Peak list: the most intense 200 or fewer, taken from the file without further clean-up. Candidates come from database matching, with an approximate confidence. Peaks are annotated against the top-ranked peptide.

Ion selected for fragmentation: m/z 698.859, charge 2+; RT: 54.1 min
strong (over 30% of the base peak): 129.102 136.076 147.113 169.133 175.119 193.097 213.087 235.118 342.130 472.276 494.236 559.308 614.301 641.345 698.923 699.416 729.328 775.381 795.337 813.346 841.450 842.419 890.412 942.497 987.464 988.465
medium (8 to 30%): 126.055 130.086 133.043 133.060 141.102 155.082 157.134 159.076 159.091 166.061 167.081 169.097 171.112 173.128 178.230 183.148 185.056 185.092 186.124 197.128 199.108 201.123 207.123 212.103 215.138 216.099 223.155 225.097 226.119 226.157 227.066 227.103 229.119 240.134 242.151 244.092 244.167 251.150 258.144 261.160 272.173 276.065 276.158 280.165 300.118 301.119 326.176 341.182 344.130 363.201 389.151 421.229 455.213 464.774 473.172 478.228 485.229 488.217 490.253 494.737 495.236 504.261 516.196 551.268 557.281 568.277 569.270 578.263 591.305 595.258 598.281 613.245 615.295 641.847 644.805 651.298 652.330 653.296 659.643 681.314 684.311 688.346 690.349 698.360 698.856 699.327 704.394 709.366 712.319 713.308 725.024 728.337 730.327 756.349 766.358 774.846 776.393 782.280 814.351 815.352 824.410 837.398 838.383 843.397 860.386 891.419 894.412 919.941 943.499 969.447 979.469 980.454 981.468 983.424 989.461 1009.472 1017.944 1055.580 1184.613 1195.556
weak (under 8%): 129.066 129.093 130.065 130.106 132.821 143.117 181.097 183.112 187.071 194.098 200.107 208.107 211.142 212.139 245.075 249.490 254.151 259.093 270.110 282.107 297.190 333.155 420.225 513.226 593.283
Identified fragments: 175.12 is y1, 185.09 is a2, 213.09 is b2, 342.13 is b3, 363.20 is y3, 421.23 is y7(2+), 455.21 is b4, 478.23 is y4, 591.31 is y5, 641.35 is y11(2+), 641.85 is y11(2+) iso1, 690.35 is prec-NH3(2+), 698.86 is prec(2+), 704.39 is y6, 841.45 is y7, 942.50 is y8, 943.50 is y8 iso1, 1055.58 is y9, 1184.61 is y10
Candidate: DPEITHLIDSTR - very high, 99%
Modifications: none
Chemical formula: C59H97N17O22
Explained intensity: 16%
Cleavages seen: 10 of 11
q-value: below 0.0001
Protein's organism: Mus musculus
Observed mass: 1395.703 Da

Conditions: The sample is from Mus musculus. Cleaved with trypsin. Instrument used: Orbitrap Fusion Lumos. Fragmentation used: HCD.